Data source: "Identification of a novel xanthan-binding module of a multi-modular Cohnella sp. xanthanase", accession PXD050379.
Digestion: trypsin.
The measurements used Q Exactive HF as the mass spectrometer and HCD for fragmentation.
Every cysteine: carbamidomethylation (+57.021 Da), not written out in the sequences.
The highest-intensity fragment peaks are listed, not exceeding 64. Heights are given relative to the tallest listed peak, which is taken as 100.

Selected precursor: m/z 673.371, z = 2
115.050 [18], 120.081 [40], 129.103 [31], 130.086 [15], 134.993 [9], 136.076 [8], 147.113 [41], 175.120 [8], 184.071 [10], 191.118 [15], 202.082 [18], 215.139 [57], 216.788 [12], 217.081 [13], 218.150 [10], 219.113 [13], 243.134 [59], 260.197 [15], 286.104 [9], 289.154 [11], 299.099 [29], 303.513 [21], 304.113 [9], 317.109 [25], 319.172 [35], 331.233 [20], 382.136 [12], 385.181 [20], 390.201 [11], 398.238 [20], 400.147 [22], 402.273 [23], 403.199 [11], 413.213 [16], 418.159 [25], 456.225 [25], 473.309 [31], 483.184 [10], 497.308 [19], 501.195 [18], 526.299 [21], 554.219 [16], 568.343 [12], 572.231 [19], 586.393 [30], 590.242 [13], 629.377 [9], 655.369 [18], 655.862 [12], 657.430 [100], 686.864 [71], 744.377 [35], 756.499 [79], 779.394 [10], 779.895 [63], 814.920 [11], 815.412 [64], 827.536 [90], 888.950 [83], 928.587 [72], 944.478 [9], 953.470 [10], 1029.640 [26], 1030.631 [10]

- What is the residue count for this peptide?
  15 residues long.

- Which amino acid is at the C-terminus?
  Lysine (K)

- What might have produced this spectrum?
  GGSDTTAVALAAALK
Estimated probability: 99%
Competing matches: none found

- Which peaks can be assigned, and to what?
  147.113 is y1; 260.197 is y2; 331.233 is y3; 402.273 is y4; 473.309 is y5; 586.393 is y6; 657.430 is y7; 756.499 is y8; 827.536 is y9; 928.587 is y10; 1029.640 is y11; 115.050 is b2; 202.082 is b3; 317.109 is b4; 418.159 is b5; 590.242 is b7; 944.478 is b11; 129.103 is y1-H2O; 130.086 is y1-NH3; 184.071 is b3-H2O; 299.099 is b4-H2O; 400.147 is b5-H2O; 501.195 is b6-H2O; 572.231 is b7-H2O; 217.081 is internal-DT; 286.104 is internal-SDT-H2O; 304.113 is internal-SDT